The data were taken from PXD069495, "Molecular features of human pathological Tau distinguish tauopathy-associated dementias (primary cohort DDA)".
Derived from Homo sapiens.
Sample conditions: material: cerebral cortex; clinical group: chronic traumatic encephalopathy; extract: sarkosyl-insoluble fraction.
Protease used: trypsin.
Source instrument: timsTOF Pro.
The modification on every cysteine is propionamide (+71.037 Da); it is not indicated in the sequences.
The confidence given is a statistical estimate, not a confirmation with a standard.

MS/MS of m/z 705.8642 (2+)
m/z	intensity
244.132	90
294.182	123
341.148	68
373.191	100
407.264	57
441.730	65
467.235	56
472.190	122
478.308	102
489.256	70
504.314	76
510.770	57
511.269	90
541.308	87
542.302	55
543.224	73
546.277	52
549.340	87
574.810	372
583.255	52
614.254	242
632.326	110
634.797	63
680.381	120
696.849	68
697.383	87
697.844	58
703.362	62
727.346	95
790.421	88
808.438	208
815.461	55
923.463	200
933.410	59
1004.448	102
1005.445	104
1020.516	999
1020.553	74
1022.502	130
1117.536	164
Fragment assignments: y2 +FK at 294.18; y3 +L at 407.26; y4 +A at 478.31; y5 +A at 549.34; y6 +M at 680.38; y7 +Q at 808.44; y8 +D at 923.46; y9 +P at 1020.52; y9(2+) at 510.77; y10(2+) +K at 574.81; y11(2+) +D at 632.33; b8 at 933.41; b9 +A at 1004.45; b10 +L at 1117.54; b3-H2O at 373.19; precursor-H2O(2+) at 696.85; int. PDQ at 341.15; int. PDQMA at 543.22; b9 isotope at 1005.45
Sequence: FDKPDQMAALFK (prob. 99%)
Mods: none
Formula: C65H99N15O18S
Theoretical neutral mass: 1409.7013 Da
Mass error: +8.9 ppm
Intensity explained: 64%
Backbone bonds with an ion: 10 of 11
Source protein: Nck-associated protein 1 (NCKAP1, Q9Y2A7)
Precursor neutral mass: 1409.714 Da
Order not shown by the fragments: F11-K12